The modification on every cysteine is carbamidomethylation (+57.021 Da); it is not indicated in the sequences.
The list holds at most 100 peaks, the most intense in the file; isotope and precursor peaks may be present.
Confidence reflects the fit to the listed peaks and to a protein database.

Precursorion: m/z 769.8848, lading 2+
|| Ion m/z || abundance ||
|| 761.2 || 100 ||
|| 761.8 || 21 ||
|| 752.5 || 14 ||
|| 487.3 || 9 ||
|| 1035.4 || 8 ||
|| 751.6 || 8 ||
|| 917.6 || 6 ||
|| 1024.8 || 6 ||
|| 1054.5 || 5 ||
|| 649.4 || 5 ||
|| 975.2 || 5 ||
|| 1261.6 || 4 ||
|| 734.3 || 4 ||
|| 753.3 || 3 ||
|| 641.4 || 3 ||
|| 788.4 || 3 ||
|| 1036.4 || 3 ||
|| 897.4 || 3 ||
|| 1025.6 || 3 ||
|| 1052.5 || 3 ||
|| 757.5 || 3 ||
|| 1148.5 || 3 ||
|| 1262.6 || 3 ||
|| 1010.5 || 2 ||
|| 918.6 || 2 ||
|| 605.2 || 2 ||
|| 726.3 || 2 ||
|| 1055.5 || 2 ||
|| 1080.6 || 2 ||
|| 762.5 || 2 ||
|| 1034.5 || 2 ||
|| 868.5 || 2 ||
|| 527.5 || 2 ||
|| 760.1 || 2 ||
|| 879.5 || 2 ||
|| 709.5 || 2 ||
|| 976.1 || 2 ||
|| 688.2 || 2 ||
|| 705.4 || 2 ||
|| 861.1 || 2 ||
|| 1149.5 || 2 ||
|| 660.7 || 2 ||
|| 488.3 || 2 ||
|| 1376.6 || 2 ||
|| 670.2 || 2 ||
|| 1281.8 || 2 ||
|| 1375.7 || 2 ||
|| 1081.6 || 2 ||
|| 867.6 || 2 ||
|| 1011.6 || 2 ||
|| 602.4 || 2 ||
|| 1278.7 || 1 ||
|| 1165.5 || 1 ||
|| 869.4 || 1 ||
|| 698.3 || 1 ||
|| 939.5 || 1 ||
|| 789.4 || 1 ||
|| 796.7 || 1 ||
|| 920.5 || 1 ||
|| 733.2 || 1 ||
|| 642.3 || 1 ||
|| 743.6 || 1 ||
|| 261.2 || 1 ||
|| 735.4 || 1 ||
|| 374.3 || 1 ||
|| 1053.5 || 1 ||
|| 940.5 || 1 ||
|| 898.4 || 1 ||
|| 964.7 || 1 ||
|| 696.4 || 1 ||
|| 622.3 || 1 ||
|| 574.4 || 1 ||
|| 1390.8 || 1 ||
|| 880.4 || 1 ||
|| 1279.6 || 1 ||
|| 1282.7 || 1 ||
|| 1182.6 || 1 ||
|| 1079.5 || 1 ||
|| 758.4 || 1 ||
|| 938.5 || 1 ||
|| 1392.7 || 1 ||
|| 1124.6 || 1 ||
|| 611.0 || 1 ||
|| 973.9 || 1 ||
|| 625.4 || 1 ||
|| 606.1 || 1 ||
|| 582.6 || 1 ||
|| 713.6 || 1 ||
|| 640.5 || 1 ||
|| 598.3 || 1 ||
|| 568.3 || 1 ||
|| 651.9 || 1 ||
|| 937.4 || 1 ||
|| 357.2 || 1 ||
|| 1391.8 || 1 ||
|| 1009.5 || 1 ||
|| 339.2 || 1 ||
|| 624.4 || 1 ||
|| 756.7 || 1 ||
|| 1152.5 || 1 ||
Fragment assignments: 487.3 y4, 788.4 y6 +WD, 917.6 y7 +E, 1054.5 y8 +H, 641.4 y10²⁺ +VQ, 1052.5 b8, 605.2 b5-NH3, 734.3 b6-NH3, 1035.4 b8-NH3, 1148.5 b9-NH3, 1261.6 b10-NH3, 761.2 prec-H2O²⁺, 761.8 prec-NH3²⁺, 488.3 y4 13C, 606.1 b5-NH3 13C, 735.4 b6-NH3 13C, 789.4 y6 13C, 918.6 y7 13C, 1036.4 b8-NH3 13C, 1053.5 b8 13C, 1055.5 y8 13C, 1149.5 b9-NH3 13C, 1262.6 b10-NH3 13C
Candidates, best first:
1) QEVQHEWDLLNK [99%]
Molecular formula: C68H103N19O22
Bonds covered: 5 of 11
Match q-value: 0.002
Taxon: Chlamydomonas reinhardtii
Peptide ends: one end was not made by the enzyme
Order not fixed by the main ion series: Q1-E2, V3-Q4, W7-D8, L9-K12

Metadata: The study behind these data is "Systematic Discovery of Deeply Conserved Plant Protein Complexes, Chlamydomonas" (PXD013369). The specimen is from Chlamydomonas reinhardtii. Experimental condition: run type: fraction series; material: whole cells; fraction: 50. The proteins had been digested by trypsin. The peptide ions were fragmented by CID. MS2 resolution: low (0.5 m/z tolerance).